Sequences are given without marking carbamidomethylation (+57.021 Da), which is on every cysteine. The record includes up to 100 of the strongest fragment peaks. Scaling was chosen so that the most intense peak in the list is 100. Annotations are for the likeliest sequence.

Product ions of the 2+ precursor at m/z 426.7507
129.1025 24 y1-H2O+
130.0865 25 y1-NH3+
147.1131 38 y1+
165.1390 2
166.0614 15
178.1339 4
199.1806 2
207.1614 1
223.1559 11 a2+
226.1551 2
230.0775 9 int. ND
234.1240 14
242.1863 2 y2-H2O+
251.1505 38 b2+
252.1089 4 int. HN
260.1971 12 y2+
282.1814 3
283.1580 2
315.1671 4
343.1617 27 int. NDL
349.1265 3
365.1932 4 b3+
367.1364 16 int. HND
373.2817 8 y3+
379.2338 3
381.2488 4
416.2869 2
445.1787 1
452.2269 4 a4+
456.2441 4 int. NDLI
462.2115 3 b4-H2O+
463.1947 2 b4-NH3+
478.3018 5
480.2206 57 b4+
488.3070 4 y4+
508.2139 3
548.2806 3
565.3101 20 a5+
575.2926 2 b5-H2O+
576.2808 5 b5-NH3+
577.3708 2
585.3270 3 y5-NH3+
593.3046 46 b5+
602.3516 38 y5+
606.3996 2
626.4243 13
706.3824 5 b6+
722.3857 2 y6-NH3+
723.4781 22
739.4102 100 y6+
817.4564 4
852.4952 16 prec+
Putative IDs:
1) LHNDLIK (very likely)
Calculated mass: 851.4865 Da | Precursor mass error: +0.4 ppm | Explained intensity: 82% | Cleavages seen: 6 of 6 | Measured neutral mass: 851.487 Da | Order not shown by the fragments: none

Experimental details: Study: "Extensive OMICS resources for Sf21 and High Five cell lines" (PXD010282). The study covers Spodoptera frugiperda and Trichoplusia ni. The proteins had been digested by trypsin. Fragments with a clear isotope pattern were recalculated as singly charged ions.